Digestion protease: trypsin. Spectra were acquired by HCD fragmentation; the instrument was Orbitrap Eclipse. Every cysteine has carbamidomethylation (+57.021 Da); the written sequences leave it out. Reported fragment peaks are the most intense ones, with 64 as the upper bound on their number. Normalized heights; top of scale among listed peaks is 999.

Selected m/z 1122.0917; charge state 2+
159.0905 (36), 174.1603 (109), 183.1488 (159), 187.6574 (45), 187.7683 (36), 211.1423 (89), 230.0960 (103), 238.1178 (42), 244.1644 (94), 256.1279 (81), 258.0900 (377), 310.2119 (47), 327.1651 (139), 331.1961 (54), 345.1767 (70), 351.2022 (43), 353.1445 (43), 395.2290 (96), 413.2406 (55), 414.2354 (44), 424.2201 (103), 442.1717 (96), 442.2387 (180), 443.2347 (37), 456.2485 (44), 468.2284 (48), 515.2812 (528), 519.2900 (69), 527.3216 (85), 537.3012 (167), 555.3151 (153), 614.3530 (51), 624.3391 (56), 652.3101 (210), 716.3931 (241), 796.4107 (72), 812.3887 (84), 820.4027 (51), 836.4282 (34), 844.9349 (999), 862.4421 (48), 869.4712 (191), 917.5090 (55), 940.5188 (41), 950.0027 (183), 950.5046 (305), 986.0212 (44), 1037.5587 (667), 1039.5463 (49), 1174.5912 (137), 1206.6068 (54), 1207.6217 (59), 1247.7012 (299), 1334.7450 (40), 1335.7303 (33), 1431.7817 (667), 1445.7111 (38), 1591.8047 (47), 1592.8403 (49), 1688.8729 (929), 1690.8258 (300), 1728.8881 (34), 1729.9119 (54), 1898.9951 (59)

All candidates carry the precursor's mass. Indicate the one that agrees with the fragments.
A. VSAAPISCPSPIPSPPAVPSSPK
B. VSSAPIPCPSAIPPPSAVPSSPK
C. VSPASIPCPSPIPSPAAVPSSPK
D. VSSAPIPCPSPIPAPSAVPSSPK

Final answer: D, VSSAPIPCPSPIPAPSAVPSSPK.

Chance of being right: 99%
Assignments: 844.9349 -> y17++; 1688.8729 -> y17+; 1037.5587 -> y11+; 1431.7817 -> y15+; 515.2812 -> y5+; 258.0900 -> internal PC; 950.5046 -> y19++ 13C; 1247.7012 -> y13+; 716.3931 -> y15++; 652.3101 -> internal PIPCPS; 869.4712 -> y9+; 950.0027 -> y19++; 537.3012 -> b6-H2O+; 183.1488 -> internal PI-CO; 555.3151 -> b6+; 327.1651 -> b4-H2O+; 424.2201 -> b5-H2O+; 230.0960 -> internal PC-CO; 395.2290 -> internal PSPI; 442.1717 -> internal PCPS; 244.1644 -> y2+; 211.1423 -> internal PI; 527.3216 -> a6+; 812.3887 -> b8+; 256.1279 -> b3-H2O+; 796.4107 -> y16++; 345.1767 -> b4+; 519.2900 -> y11++; 1898.9951 -> y19+; 1206.6068 -> b12+; 331.1961 -> y3+; 614.3530 -> y6+; 468.2284 -> internal PIPC; 1591.8047 -> y16+; 940.5188 -> y10+; 1334.7450 -> y14+; 836.4282 -> y17-NH3++; 1728.8881 -> b18+